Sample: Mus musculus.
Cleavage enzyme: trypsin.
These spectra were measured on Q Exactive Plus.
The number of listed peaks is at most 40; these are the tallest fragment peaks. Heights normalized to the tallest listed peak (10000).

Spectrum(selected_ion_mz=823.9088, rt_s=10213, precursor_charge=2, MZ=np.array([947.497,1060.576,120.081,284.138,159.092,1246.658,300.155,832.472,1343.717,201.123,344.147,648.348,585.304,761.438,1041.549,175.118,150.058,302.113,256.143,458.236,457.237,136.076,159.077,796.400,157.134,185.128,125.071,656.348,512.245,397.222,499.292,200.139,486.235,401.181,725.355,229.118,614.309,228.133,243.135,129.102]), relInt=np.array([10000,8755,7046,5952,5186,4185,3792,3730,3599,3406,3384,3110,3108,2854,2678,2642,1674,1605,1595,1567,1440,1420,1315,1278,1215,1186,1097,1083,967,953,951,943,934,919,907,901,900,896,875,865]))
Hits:
1. ALDWVASANLLDDIM, confident, 99%
Calculated mass: 1645.8022 Da | Precursor mass error: +0.5 ppm | Observed mass: 1645.803 Da | Residues whose order the peaks leave open: A1-L2, S7-L10, L11-I14
Ion assignments: y1 at 150.058 | b2 at 185.128 | b3 at 300.155 | b4 at 486.235 | b5 at 585.304 | b6 at 656.348 | b10 at 1041.549 | b7-H2O at 725.355 | b8-H2O at 796.400 | a2 at 157.134 | internal LDD at 344.147 | internal DWV at 401.181 | Imm-W at 159.092